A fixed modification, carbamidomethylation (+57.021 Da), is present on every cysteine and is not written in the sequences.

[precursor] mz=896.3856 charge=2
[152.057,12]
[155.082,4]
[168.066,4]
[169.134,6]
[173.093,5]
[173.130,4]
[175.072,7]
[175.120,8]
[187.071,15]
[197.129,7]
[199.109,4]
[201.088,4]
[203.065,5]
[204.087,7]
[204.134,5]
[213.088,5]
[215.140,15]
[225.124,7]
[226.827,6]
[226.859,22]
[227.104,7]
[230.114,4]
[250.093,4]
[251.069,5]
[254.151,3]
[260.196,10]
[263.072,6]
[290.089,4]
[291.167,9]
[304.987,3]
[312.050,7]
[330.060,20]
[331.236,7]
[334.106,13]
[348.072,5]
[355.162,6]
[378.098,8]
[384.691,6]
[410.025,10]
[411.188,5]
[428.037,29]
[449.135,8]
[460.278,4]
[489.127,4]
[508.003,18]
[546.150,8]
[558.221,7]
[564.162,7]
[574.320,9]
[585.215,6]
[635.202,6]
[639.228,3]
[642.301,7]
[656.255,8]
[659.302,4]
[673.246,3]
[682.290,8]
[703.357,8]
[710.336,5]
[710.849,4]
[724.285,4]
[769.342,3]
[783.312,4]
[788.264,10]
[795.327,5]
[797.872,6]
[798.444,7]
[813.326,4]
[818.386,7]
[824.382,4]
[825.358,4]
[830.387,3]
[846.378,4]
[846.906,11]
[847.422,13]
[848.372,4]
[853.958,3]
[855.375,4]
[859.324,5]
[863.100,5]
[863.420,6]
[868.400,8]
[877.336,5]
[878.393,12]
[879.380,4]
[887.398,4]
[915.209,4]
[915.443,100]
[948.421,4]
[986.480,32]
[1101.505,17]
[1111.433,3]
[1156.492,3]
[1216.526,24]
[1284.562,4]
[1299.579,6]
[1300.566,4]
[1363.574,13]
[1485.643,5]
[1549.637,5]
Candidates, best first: {"ELGEM(+15.99)DDAPDENEALK": "very high, 99%"}
Calculated monoisotopic mass: 1790.7516 Da | Mass error: +2.8 ppm | Source protein: Lon protease (lon, P0A9M0) | Precursor neutral mass: 1790.757 Da | Stretches of unproven order: E1-L2, G3-E4, L15-K16
What each peak is: y2 at 260.196, y3 at 331.236, y4 at 460.278, y5 at 574.320, y6 at 703.357, y7 at 818.386, y8 at 915.443, y9 at 986.480, y10 at 1101.505, y11 at 1216.526, y12 at 1363.574, y12 2+ at 682.290, y14 at 1549.637, b8 at 877.336, y12-CH4SO at 1299.579, y14-CH4SO at 1485.643, b2-H2O at 225.124, b4-H2O at 411.188, b5-H2O at 558.221, b6-H2O at 673.246, b7-H2O at 788.264, b8-CH4SO at 813.326, b8-H2O at 859.324, a2 at 215.140, int GEM(+15.99) at 334.106, int M(+15.99)DD at 378.098, int GEM(+15.99)D at 449.135, int PDENE at 585.215, int PDENEA at 656.255

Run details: Origin (species): Escherichia coli. Cells were lysed in guanidinium buffer, proteins precipitated on filter plates and digested with trypsin, and phosphopeptides enriched with Fe-NTA beads. Recorded for this sample: material: cells. The proteins underwent trypsin digestion. The technique used to fragment the peptides was HCD.